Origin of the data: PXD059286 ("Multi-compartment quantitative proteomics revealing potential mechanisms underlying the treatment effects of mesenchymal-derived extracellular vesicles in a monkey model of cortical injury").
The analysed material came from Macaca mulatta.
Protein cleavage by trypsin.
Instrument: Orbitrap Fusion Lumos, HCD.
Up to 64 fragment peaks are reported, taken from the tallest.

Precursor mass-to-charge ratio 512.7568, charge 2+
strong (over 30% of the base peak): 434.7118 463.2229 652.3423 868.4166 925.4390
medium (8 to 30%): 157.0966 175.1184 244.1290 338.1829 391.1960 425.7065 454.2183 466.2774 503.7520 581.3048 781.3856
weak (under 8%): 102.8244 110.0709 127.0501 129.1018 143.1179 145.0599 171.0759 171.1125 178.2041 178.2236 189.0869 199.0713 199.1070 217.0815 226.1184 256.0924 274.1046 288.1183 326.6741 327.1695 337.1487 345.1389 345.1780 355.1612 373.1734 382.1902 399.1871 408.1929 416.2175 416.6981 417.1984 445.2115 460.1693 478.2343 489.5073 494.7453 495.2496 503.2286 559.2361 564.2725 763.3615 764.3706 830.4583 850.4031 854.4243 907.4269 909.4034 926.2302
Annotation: [(127.0501, "internal GS-H2O"), (129.1018, "a2+"), (145.0599, "internal GS"), (157.0966, "b2+"), (175.1184, "y1+"), (189.0869, "internal SE-CO"), (199.0713, "internal SE-H2O"), (217.0815, "internal SE"), (226.1184, "b3-H2O+"), (244.1290, "b3+"), (256.0924, "internal GSE-H2O"), (274.1046, "internal GSE"), (288.1183, "internal SEA"), (326.6741, "y5++"), (338.1829, "y2+"), (345.1389, "internal GSEA"), (345.1780, "a4+"), (355.1612, "b4-H2O+"), (373.1734, "b4+"), (382.1902, "y6-H2O++"), (391.1960, "y6++"), (416.6981, "b8-H2O++"), (434.7118, "y7++"), (454.2183, "y8-H2O++"), (463.2229, "y8++"), (466.2774, "y3+"), (503.7520, "precursor-H2O++"), (559.2361, "b6+"), (564.2725, "y4-NH3+"), (581.3048, "y4+"), (652.3423, "y5+"), (781.3856, "y6+"), (850.4031, "b8+"), (868.4166, "y7+"), (907.4269, "y8-H2O+"), (925.4390, "y8+")]
ID: VGSEADKYR (prob. 0.99)
Modified residues: none
Molecular formula: C43H69N13O16
Theoretical neutral mass: 1023.4985 Da
Precursor error: +0.5 ppm
Cleavages seen: 8 of 8
Residues the ladder does not order: none